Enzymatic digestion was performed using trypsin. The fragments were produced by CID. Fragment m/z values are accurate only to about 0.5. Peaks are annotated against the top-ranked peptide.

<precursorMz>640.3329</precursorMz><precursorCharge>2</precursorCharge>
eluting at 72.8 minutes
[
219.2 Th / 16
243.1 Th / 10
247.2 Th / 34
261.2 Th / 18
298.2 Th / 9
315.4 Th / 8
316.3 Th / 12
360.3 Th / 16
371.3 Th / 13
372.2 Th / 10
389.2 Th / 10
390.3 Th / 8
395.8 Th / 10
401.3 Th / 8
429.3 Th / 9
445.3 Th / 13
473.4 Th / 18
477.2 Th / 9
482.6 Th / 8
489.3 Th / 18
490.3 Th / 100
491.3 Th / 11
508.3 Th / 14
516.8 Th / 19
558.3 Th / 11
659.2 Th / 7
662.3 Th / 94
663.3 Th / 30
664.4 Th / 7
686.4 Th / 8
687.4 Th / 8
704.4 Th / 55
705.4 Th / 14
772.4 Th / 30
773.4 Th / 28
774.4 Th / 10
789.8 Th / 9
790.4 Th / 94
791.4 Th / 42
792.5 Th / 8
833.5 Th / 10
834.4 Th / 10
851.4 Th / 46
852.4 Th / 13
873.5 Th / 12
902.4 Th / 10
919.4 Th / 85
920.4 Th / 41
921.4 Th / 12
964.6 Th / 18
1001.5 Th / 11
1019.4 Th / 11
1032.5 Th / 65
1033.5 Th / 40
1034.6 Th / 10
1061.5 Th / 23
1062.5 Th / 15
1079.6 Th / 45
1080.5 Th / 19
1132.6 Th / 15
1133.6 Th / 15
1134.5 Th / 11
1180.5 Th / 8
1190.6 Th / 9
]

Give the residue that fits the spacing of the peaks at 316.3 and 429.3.
Spacing 113.0 -> leucine or isoleucine (L/I), residue mass 113.1.

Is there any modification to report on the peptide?
Yep: oxidation on M5.

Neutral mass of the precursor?
Using (m/z − 1.00728) × 2, the mass is 1278.651 Da.

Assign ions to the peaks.
y2 +NK: 261.2
y3 +Q: 389.2
y4 +T: 490.3
y6 +TL: 704.4
y7 +M[Oxidation]: 851.4
y8 +L: 964.6
y9 +D: 1079.6
y10 +T: 1180.5
b3 +VTD: 316.3
b4 +L: 429.3
b7 +M[Oxidation]TL: 790.4
b9 +TQ: 1019.4
b10 +N: 1133.6
y2-H2O: 243.1
y3-H2O: 371.3
y6-H2O: 686.4
y7-H2O: 833.5
b3-H2O: 298.2
b5-H2O: 558.3
b6-H2O: 659.2
b7-H2O: 772.4
b8-H2O: 873.5
b9-H2O: 1001.5
a4: 401.3
y4 M+1: 491.3
y6 M+1: 705.4
b7 M+1: 791.4
y7 M+1: 852.4
y9 M+1: 1080.5
b10 M+1: 1134.5

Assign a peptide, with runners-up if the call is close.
{"VTDLM[Oxidation]TLTQNK": "high, 99%"}